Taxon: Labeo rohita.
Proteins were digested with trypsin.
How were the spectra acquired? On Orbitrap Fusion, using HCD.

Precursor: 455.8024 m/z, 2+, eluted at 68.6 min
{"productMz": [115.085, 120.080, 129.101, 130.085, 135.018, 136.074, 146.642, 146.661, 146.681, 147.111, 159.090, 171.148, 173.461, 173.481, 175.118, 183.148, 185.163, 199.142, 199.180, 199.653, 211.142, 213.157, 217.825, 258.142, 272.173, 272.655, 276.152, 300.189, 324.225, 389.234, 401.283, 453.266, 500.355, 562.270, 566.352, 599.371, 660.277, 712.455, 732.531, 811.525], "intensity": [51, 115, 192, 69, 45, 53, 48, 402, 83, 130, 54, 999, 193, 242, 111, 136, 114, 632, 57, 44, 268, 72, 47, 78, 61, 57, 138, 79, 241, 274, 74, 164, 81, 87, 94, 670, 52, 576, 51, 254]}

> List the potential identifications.
VVLPLLEK
Assignment confidence: almost certain, 99%
Could also be: nothing close

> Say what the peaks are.
y1-H2O+ 129.101, y1-NH3+ 130.085, y1+ 147.111, a2+ 171.148, int(LP-CO) 183.148, int(VL-CO) 185.163, b2+ 199.142, int(LP) 211.142, int(VL) 213.157, y2-H2O+ 258.142, y2+ 276.152, y5++ 300.189, int(LPL) 324.225, y3+ 389.234, int(PLLE) 453.266, y5+ 599.371, y6+ 712.455, y7+ 811.525

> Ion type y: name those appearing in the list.
y1, y2, y3, y5, y6 and y7.

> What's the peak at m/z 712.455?
Peak at m/z 712.455, assigned y6+: the last 6 residues (LPLLEK), charge 1+.

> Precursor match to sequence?
That is an error of +0.4 ppm, since the calculated m/z is 455.8022.

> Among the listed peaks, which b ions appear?
b2.